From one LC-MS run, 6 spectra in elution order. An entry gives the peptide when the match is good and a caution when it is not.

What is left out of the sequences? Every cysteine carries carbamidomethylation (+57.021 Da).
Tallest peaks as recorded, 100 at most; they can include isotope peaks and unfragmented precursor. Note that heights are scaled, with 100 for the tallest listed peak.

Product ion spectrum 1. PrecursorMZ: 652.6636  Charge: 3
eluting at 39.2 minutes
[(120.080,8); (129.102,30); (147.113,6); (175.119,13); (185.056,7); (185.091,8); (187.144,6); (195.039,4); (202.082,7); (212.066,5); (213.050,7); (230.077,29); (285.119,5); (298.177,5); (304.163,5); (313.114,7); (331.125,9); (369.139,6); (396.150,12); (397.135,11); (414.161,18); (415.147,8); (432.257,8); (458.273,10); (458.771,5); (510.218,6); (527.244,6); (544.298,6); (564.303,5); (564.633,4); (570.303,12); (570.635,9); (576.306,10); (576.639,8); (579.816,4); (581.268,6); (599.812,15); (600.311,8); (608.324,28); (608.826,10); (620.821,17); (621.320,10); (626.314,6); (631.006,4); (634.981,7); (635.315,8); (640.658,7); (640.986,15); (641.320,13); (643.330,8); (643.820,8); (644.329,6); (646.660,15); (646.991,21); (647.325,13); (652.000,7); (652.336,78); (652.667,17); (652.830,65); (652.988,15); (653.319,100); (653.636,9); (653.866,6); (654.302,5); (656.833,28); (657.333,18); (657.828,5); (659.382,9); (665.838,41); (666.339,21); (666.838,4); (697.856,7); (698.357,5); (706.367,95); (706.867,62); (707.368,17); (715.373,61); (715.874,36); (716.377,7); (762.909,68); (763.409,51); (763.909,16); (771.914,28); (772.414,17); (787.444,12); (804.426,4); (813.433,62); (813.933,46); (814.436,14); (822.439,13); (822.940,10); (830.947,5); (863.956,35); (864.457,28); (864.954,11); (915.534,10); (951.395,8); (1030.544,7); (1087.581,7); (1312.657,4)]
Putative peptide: DNTTIVN(-17.03)GAGDKQNIKER
Certainty: leaning, 75%
Measured neutral mass: 1954.969 Da
Interpreted peaks: y13++ = 706.367, y14++ = 762.909, y15++ = 813.433, y13++ 13C = 706.867, y14++ 13C = 763.409, y15++ 13C = 813.933, y16++ = 863.956, b2+ = 230.077, y11++ = 608.324, y16++ 13C = 864.457, y12++ = 656.833, prec-NH3+++ = 646.991, y12++ 13C = 657.333, b4-H2O+ = 414.161, y13++ 13C2 = 707.368, prec+++ = 652.667, y14++ 13C2 = 763.909, y11-NH3++ = 599.812, prec-H2O+++ = 646.660, y15++ 13C2 = 814.436, y1+ = 175.119, prec-NH3+++ 13C = 647.325, y6+ = 787.444, y16++ 13C2 = 864.954, y16+++ = 576.306, y7+ = 915.534, y11++ 13C = 608.826, y7++ = 458.273, y5+ = 659.382, b3+ = 331.125, b4-NH3+ = 415.147, y3+ = 432.257, y11-NH3++ 13C = 600.311, y16+++ 13C = 576.639, b3-H2O+ = 313.114, y13-NH3++ = 697.856, a2+ = 202.082, b2-NH3+ = 213.050, y9+ = 1087.581, b6-H2O+ = 626.314, y9++ = 544.298, b5-H2O+ = 527.244, y13-NH3++ 13C = 698.357, b2-H2O+ = 212.066, y2+ = 304.163, y7++ 13C = 458.771, y12+ = 1312.657, y10++ = 579.816, y15-H2O++ = 804.426

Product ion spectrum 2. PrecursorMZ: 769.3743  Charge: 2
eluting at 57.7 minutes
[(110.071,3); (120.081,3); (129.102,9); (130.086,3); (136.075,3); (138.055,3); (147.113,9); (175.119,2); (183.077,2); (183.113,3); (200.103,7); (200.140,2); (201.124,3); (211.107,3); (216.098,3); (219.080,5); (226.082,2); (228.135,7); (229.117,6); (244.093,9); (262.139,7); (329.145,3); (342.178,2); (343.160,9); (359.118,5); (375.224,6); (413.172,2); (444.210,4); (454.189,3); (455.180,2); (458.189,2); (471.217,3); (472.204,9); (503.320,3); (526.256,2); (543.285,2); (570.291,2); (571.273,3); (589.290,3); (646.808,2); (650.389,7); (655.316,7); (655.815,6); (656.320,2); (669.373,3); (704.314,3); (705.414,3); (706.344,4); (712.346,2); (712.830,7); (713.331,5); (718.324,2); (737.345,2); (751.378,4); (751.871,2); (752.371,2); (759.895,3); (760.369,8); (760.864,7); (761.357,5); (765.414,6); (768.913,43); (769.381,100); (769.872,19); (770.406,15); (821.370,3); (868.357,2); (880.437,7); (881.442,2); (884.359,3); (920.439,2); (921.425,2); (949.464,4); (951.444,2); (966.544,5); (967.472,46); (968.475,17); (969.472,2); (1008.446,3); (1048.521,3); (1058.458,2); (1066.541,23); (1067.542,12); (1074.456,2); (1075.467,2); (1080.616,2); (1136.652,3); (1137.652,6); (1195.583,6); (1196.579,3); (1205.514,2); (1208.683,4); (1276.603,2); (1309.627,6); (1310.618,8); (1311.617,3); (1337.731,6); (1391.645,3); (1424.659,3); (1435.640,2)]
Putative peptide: LN(+0.98)NEVSDDFKLDK
Certainty: fairly confident, 95%
Measured neutral mass: 1536.734 Da
Residues whose order the peaks leave open: none
Interpreted peaks: y8+ = 967.472, y9+ = 1066.541, y8+ 13C = 968.475, y9+ 13C = 1067.542, b3+ = 343.160, b4+ = 472.204, y1-H2O+ = 129.102, y1+ = 147.113, int(NE) = 244.093, prec-H2O++ = 760.369, y12++ = 712.830, y2+ = 262.139, y7+ = 880.437, y11++ = 655.316, prec-H2O++ 13C = 760.864, y5+ = 650.389, y11++ 13C = 655.815, y10+ = 1195.583, y6+ = 765.414, y3+ = 375.224, y11+ = 1309.627, b2+ = 229.117, int(N(+0.98)NE) = 359.118, y12++ 13C = 713.331, y8-H2O+ = 949.464, a4+ = 444.210, y10+ 13C = 1196.579, y4+ = 503.320, b5+ = 571.273, a2+ = 201.124, y12+ = 1424.659, y12-NH3++ = 704.314, y1-NH3+ = 130.086, int(NE-CO) = 216.098, b4-H2O+ = 454.189, b12+ = 1391.645, y10-H2O++ = 589.290, b2-H2O+ = 211.107, imm(F) = 120.081, y9-H2O+ = 1048.521, int(N(+0.98)NEV) = 458.189, int(NE-H2O) = 226.082, y8+ 13C2 = 969.472, b11+ = 1276.603, y7+ 13C = 881.442, b4-NH3+ = 455.180, y11-NH3++ = 646.808, y11++ 13C2 = 656.320

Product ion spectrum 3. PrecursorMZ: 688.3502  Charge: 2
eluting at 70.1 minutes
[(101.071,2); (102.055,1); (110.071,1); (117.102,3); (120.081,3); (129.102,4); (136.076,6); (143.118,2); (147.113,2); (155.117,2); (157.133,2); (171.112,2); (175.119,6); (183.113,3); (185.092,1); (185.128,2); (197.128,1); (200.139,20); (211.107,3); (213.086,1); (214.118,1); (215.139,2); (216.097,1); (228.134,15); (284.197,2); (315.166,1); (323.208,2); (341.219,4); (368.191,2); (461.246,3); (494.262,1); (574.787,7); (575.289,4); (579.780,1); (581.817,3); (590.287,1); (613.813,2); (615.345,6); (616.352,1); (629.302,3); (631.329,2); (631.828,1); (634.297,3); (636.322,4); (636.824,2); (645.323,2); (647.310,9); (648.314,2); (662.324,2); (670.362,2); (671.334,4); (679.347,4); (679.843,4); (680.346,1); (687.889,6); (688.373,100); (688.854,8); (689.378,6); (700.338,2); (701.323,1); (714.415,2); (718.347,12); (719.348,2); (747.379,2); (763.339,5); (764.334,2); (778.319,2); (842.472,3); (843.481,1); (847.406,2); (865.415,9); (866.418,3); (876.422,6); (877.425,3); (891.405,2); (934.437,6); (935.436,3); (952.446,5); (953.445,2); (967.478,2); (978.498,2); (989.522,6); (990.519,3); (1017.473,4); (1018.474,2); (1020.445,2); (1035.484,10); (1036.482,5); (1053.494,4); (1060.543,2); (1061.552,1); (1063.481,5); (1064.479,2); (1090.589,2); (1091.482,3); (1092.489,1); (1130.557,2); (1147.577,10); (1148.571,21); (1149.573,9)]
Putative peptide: NLLT(-18.01)SFAGESQAR
Certainty: tentative, 55%
Not ruled out: NLLTS(-18.01)FAGESQAR (doubtful, 35%)
Measured neutral mass: 1374.686 Da
Interpreted peaks (first sequence): y11+ = 1148.571, a2+ = 200.139, b2+ = 228.134, y7+ = 718.347, y10+ = 1035.484, y6+ = 647.310, y8+ = 865.415, y11+ 13C = 1149.573, y11++ = 574.787, y9-H2O+ = 934.437, y1+ = 175.119, y9+ = 952.446, y10+ 13C = 1036.482, b3+ = 341.219, prec-NH3++ = 679.843, prec-H2O++ = 679.347, y10-H2O+ = 1017.473, y11++ 13C = 575.289, y4+ = 461.246, y6-H2O+ = 629.302, imm(F) = 120.081, y9-H2O+ 13C = 935.436, y8+ 13C = 866.418, b2-NH3+ = 211.107, y7-H2O+ = 700.338, y12++ = 631.329, imm(Q) = 101.071, y7+ 13C = 719.348, b3-H2O+ = 323.208, y8-H2O+ = 847.406, y6+ 13C = 648.314, y9+ 13C = 953.445, y10-H2O+ 13C = 1018.474, y12++ 13C = 631.828, b5-NH3+ = 494.262, int(LT(-18.01)) = 197.128, imm(E) = 102.055, prec-NH3++ 13C = 680.346, y7-NH3+ = 701.323, y5+ = 590.287, int(SQ) = 216.097

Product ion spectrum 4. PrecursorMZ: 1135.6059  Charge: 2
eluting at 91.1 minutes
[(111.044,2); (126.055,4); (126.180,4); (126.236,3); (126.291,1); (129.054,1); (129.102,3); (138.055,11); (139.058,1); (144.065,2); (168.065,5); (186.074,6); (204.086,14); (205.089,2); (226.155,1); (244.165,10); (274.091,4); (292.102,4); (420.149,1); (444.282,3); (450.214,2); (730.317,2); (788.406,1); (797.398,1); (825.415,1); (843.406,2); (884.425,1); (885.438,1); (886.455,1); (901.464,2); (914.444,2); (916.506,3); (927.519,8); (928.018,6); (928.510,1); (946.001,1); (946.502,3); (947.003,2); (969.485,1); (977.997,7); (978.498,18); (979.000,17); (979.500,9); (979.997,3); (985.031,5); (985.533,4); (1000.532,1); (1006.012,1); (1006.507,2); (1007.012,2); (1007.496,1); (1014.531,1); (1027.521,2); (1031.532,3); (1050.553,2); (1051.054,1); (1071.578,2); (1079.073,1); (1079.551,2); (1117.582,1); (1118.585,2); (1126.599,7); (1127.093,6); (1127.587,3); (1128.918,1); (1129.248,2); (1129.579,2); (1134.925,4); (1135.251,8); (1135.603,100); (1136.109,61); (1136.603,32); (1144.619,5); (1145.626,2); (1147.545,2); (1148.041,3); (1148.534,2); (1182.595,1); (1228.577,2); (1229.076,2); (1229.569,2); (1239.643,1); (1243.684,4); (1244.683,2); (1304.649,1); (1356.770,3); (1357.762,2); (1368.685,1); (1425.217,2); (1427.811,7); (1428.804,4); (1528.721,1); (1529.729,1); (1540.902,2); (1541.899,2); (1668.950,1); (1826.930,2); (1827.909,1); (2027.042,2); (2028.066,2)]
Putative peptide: LGMN(+0.98)GQQIALVLDKQTDSLPK
Certainty: confident, 99%
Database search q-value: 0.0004
Measured neutral mass: 2269.197 Da
Residues whose order the peaks leave open: G5-Q6, Q15-D17, S18-L19, P20-K21
Interpreted peaks: prec++ = 1135.603, prec++ 13C = 1136.109, prec++ 13C2 = 1136.603, y2+ = 244.165, y17++ = 927.519, y13+ = 1427.811, b11+ = 1126.599, y17++ 13C = 928.018, y10+ = 1144.619, y18++ = 985.031, y11+ = 1243.684, y18++ 13C = 985.533, y13+ 13C = 1428.804, y12+ = 1356.770, y4+ = 444.282, y8+ = 916.506, y9+ = 1031.532, y1-H2O+ = 129.102, b8+ = 843.406, y14+ = 1540.902, b9+ = 914.444, b10+ = 1027.521, y19++ = 1050.553, y10+ 13C = 1145.626, b7+ = 730.317, b19+ = 2027.042, y12+ 13C = 1357.762, y14+ 13C = 1541.899, y11+ 13C = 1244.683, b17+ = 1826.930, y7+ = 788.406, y19++ 13C = 1051.054, y20++ = 1079.073, y15+ = 1668.950, y2-H2O+ = 226.155

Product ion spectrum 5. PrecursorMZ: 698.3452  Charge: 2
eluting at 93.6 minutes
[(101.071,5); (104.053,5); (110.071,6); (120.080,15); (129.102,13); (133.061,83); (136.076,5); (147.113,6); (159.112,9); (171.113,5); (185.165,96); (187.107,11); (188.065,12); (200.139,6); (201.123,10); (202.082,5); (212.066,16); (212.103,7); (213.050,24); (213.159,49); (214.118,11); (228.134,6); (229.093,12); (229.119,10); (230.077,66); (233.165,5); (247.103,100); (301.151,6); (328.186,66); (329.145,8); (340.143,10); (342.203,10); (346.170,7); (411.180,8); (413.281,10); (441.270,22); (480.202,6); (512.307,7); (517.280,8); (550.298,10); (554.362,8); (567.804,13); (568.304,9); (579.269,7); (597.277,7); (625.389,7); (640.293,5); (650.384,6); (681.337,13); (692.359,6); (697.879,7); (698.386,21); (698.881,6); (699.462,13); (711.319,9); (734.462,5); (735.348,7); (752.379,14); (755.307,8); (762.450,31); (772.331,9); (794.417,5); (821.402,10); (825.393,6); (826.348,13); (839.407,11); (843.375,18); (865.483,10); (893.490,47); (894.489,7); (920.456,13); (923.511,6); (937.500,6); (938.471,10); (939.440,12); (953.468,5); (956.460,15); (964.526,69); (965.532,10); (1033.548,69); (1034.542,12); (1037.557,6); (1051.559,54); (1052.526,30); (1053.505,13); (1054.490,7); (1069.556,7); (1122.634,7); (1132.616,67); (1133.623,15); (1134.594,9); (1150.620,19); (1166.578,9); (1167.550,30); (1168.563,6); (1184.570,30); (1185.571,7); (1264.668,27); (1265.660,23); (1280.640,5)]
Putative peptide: no reliable match
Measured neutral mass: 1394.676 Da

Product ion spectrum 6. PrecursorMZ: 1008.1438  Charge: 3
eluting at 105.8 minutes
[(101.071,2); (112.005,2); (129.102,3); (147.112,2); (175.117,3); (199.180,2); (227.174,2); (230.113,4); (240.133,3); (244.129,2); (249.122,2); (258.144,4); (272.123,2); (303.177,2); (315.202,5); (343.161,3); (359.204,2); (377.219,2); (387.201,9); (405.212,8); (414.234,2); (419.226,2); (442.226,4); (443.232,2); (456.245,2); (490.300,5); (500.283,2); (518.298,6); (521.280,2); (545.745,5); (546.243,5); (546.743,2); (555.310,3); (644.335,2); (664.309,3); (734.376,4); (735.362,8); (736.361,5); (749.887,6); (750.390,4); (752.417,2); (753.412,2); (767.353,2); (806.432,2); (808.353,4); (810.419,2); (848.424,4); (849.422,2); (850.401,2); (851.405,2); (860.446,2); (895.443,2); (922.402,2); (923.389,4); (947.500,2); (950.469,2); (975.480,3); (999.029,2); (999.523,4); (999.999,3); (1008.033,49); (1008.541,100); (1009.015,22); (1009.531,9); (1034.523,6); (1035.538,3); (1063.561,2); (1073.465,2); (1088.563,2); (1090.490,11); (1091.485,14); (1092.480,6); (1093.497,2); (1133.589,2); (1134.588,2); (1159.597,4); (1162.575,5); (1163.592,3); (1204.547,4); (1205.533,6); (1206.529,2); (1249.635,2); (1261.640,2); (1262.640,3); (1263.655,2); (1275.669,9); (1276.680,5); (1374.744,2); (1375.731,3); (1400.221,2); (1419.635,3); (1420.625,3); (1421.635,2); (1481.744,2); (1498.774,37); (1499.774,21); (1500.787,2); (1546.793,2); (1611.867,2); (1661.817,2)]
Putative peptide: VADGVISTSEMIGQTLGSANPAN(+0.98)GDDAFQR
Certainty: leaning, 80%
Measured neutral mass: 3021.410 Da
Interpreted peaks: y10+ = 1091.485, b11+ = 1090.490, y10+ 13C = 1092.480, y11+ = 1205.533, y10++ = 546.243, y8+ = 923.389, y7+ = 808.353, a3+ = 258.144, b5+ = 442.226, y14+ = 1420.625, y1+ = 175.117, b4+ = 343.161, b6+ = 555.310, a5+ = 414.234, y14+ 13C = 1421.635, y11+ 13C = 1206.529, imm(Q) = 101.071, y2+ = 303.177, y10++ 13C = 546.743, y10-H2O+ = 1073.465, y4+ = 521.280, b5+ 13C = 443.232, y15++ = 767.353, int(DGV) = 272.123

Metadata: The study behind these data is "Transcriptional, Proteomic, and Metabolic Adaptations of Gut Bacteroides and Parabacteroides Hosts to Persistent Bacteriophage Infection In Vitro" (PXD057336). The proteins underwent trypsin digestion. Mass spectrometer: Orbitrap Exploris 480. Fragmentation method: HCD.